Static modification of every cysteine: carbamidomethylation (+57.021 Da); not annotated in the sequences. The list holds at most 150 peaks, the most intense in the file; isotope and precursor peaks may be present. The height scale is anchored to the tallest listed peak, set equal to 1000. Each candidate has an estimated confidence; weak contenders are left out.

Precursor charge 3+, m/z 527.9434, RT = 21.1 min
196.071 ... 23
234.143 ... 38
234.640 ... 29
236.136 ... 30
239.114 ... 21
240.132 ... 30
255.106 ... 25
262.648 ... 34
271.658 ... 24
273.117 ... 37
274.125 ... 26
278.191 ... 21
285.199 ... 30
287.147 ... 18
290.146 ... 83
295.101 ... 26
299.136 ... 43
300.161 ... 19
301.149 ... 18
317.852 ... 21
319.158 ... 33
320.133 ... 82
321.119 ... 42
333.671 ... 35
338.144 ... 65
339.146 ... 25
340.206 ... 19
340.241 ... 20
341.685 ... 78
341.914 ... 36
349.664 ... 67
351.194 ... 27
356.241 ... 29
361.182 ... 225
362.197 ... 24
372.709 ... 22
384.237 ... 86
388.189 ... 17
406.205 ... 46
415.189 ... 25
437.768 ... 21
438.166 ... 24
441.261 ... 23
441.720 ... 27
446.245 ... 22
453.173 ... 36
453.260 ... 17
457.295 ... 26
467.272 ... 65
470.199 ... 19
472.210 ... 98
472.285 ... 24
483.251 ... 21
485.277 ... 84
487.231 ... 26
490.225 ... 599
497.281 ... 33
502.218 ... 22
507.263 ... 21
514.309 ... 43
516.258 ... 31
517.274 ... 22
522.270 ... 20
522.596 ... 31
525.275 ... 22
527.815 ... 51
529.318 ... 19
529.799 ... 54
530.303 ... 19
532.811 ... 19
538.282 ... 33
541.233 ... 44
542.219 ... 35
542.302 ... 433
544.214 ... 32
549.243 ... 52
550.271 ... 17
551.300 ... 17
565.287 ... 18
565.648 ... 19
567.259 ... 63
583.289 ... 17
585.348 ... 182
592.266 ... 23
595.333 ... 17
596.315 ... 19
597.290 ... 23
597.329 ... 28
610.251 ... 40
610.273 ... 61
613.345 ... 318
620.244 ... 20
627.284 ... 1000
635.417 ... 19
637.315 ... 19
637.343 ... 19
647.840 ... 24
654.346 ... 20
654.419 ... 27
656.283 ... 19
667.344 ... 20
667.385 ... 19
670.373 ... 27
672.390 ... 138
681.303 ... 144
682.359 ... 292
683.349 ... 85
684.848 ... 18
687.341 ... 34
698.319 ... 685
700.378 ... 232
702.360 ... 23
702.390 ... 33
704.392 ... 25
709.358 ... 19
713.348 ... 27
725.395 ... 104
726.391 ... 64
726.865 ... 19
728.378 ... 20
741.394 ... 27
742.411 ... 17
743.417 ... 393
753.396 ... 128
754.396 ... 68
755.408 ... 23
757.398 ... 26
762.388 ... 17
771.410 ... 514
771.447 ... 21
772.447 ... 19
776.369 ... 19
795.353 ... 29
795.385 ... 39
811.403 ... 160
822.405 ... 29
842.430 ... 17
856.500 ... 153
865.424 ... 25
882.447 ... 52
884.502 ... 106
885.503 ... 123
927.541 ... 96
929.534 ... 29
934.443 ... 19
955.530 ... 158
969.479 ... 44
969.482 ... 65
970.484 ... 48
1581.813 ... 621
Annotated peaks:
- y2 +DR, 290.146
- y3 +A, 361.182
- y4 +E, 490.225
- y5 +H, 627.284
- y6 +A, 698.319
- y6 2+, 349.664
- y7 +L, 811.403
- y7 2+, 406.205
- y8 +A, 882.447
- y8 2+, 441.720
- y9 +S, 969.479
- y14 2+, 684.848
- y15 2+ +G, 713.348
- b4, 384.237
- b5 +T, 485.277
- b6 +G, 542.302
- b6 2+, 271.658
- b7 +A, 613.345
- b8 +S, 700.378
- b9 +A, 771.410
- b10 +L, 884.502
- b11 +A, 955.530
- y2-NH3, 273.117
- y4-H2O, 472.210
- y5-NH3, 610.251
- y6-NH3, 681.303
- y8-NH3, 865.424
- b5-H2O, 467.272
- b5-H2O 2+, 234.143
- b6-NH3, 525.275
- b6-H2O 2+, 262.648
- b7-H2O, 595.333
- b7-NH3, 596.315
- b8-H2O, 682.359
- b8-NH3, 683.349
- b8-H2O 2+, 341.685
- b9-H2O, 753.396
- b12-NH3 2+, 538.282
- a3, 285.199
- a4, 356.241
- a6, 514.309
- a7, 585.348
- a9, 743.417
- a10, 856.500
- a11, 927.541
- p-NH3 3+, 522.270
- p, 1581.813
- ATGA internal, 301.149
- AHE-H2O internal, 320.133
- AHE internal, 338.144
- HEAD internal, 453.173
- AHE internal isotope, 339.146
- b9-H2O isotope, 754.396
- y9 isotope, 970.484
Interpretation: RGVATGASALAHEADR
Probability correct: 0.99
PTMs: none | Error: +4.1 ppm | Intensity explained: 74% | Observed mass: 1580.808 Da

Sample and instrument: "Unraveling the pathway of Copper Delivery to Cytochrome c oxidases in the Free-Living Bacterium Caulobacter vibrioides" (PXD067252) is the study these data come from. Organism of origin: Caulobacter vibrioides NA1000. Recorded for this sample: strain: NA1000; material: whole cells. Digestion of the proteins employed trypsin. Data acquired on timsTOF Pro.